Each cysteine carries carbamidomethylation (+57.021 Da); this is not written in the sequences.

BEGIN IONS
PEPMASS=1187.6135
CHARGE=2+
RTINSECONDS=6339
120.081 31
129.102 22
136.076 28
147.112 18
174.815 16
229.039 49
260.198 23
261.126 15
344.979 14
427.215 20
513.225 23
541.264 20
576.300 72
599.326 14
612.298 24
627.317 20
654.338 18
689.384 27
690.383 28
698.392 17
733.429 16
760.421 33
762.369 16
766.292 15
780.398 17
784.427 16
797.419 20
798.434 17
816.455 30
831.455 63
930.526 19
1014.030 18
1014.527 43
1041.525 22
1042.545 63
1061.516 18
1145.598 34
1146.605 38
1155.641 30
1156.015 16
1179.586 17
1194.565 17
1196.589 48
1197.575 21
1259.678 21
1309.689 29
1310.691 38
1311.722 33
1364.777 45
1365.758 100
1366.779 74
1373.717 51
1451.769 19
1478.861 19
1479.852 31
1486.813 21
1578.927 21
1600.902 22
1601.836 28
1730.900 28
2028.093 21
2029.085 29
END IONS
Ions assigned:
y1 +K: 147.11
y2 +L: 260.20
y5 +SND: 576.30
y6 +I: 689.38
y7 +A: 760.42
y8 +A: 831.46
y9 +V: 930.53
y11 +SQ: 1145.60
y13 +DL: 1373.72
y14 +L: 1486.81
y19^2+: 1014.03
y1-H2O: 129.10
b6-H2O: 627.32
internal PSLEN: 541.26
y11 13C: 1146.61
Call: SLM(ox)PSLENLDLSQVAAISNDLK, 0.95
Modifications: oxidation on M3
Formula: C101H172N26O37S
Precursor mass error: +1.1 ppm
Bond coverage: 11 of 21
Source protein: Neurofilament light polypeptide (NEFL, P07196)
Location: 63-84
Neutral mass: 2373.212 Da
Specificity: one end was not made by the enzyme

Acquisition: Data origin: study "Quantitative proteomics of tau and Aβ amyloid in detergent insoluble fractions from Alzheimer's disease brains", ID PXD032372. Organism of origin: Homo sapiens. Protease for the digest: trypsin. Spectra were recorded on Orbitrap Eclipse using HCD fragmentation.